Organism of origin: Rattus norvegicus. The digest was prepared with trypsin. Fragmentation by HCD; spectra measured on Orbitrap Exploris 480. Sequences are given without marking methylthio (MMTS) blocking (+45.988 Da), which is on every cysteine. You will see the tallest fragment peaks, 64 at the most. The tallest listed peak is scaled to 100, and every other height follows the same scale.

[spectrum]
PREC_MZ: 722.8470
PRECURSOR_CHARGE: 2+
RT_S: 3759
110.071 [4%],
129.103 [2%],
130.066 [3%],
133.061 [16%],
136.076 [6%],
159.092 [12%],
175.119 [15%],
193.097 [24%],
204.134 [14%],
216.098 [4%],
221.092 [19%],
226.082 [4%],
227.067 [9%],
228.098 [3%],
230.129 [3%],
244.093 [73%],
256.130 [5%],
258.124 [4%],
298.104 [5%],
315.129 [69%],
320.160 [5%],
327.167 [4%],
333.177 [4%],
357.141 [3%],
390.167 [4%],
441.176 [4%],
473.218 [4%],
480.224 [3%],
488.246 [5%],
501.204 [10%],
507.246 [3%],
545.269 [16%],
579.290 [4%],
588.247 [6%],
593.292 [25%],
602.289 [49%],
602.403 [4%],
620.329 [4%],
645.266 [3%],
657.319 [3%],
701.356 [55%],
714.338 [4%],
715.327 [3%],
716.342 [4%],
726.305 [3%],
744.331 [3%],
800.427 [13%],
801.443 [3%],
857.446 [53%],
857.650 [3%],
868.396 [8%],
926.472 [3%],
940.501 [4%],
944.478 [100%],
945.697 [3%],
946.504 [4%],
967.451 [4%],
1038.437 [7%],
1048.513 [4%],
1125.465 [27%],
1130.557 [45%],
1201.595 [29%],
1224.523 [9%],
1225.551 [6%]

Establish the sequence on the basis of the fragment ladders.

For precursor m/z 722.8470 and charge 2+: neutral mass 1443.679 Da.

With water plus a proton (19.018) as the starting point, the y ladder from the C-terminus reads:
y1 175.119: +156.101 = R
y? 488.246: +313.127 = a gap, not read here
y? 545.269: +57.023 = G
y? 602.289: +57.020 = G
y? 701.356: +99.067 = V
y? 800.427: +99.071 = V
y? 857.446: +57.019 = G
y? 944.478: +87.032 = S
y? 1130.557: +186.079 = W
y? 1201.595: +71.038 = A
Mass difference, last y ion to MH+: 243.09 = tentatively D + Q, or E + N, or G + W, order unknown

b series (read from the N-terminus; start 1.007, a proton):
b2 244.093: +243.086 = tentatively D + Q, or E + N, or G + W, order unknown
b3 315.129: +71.036 = A
b4 501.204: +186.075 = W
b5 588.247: +87.043 = S
b6 645.266: +57.019 = G
b7 744.331: +99.065 = V

Together the steps give <243.086>AWSGVVGG<313.127>R, with each open stretch written as its mass.

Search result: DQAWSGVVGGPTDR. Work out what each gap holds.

The gap of 243.086 is DQ, calculated 243.086.
The gap of 313.127 is PTD, calculated 313.127.
Whole peptide: calculated 1443.674 Da, measured 1443.679.

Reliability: 99%
Fragment assignments: imm(W) = 159.092 | y1 = 175.119 | a2 = 216.098 | b2-H2O = 226.082 | b2-NH3 = 227.067 | AW-CO internal = 230.129 | b2 = 244.093 | GPT internal = 256.130 | AW internal = 258.124 | b3-NH3 = 298.104 | b3 = 315.129 | y4 = 488.246 | b4 = 501.204 | y5 = 545.269 | b5 = 588.247 | y6 = 602.289 | b6 = 645.266 | y7 = 701.356 | b7 = 744.331 | y8 = 800.427 | y9 = 857.446 | y10-H2O = 926.472 | y10 = 944.478 | y11 = 1130.557 | y12 = 1201.595